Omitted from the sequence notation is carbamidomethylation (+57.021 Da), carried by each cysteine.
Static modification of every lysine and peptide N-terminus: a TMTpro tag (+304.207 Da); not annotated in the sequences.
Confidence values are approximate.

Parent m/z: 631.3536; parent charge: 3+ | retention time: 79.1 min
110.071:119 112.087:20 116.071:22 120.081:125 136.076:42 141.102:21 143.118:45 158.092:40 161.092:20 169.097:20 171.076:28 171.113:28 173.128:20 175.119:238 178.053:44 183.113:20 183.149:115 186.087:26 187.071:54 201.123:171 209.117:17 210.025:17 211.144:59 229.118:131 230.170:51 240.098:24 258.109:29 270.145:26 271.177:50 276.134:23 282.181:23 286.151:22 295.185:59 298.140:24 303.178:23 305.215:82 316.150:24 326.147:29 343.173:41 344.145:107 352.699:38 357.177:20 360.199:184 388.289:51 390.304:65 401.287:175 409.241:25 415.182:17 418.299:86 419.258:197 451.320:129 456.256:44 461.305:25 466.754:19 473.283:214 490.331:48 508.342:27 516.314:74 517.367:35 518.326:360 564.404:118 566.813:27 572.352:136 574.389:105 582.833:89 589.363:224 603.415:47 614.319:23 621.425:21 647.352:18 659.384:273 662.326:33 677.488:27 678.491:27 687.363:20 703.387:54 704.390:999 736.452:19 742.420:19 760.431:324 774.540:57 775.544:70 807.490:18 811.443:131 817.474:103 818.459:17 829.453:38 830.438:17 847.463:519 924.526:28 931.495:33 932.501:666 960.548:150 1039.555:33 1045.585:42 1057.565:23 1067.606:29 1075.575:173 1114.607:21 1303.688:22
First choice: NVADIDLSTSVLGQR [99%]
Monoisotopic mass: 1891.0335 Da; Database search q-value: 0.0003; Protein match: 2-Hydroxyacid oxidase 1 (Hao1, Q9WU19); Residues: 56-70; Taxon: Mus musculus
Ions assigned: 112.09 = immonium R-NH3, 143.12 = internal VA-CO, 158.09 = y1-NH3, 171.11 = internal VA, 173.13 = internal LS-CO, 175.12 = y1, 183.11 = internal LS-H2O, 186.09 = internal GQ, 187.07 = internal AD, 201.12 = internal LS, 229.12 = internal DI, 286.15 = y2-NH3, 298.14 = internal DLS-H2O, 303.18 = y2, 305.22 = tag ion, 316.15 = internal DLS, 343.17 = y3-NH3, 344.15 = internal DID, 360.20 = y3, 415.18 = internal ADID, 419.26 = b1, 456.26 = y4-NH3, 473.28 = y4, 490.33 = a2, 518.33 = b2, 572.35 = y5, 589.36 = b3, 659.38 = y6, 687.36 = b4-NH3, 704.39 = b4, 742.42 = y7-H2O, 760.43 = y7, 817.47 = b5, 829.45 = y8-H2O, 830.44 = y8-NH3, 847.46 = y8, 932.50 = b6, 960.55 = y9, 1045.59 = b7, 1057.57 = y10-H2O, 1075.58 = y10, 1114.61 = b8-H2O, 1303.69 = y12

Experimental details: The study covers Acyrthosiphon pisum and Mus musculus. Recorded for this sample: material: tissue membrane protein fraction (pooled TMT mix of six tissues); tmt channels: kidney, heart, brain, liver, brown adipose tissue, white adipose tissue (2 replicates each), tissue mixture; extract: SDC-ACE enriched de-palmitoylated peptides; method: TMTpro labelling, high pH RP fractionation, Orbitrap Exploris 480, HCD; fraction: high pH fraction 05. Digestion enzyme: trypsin. Precursor fragmentation: HCD.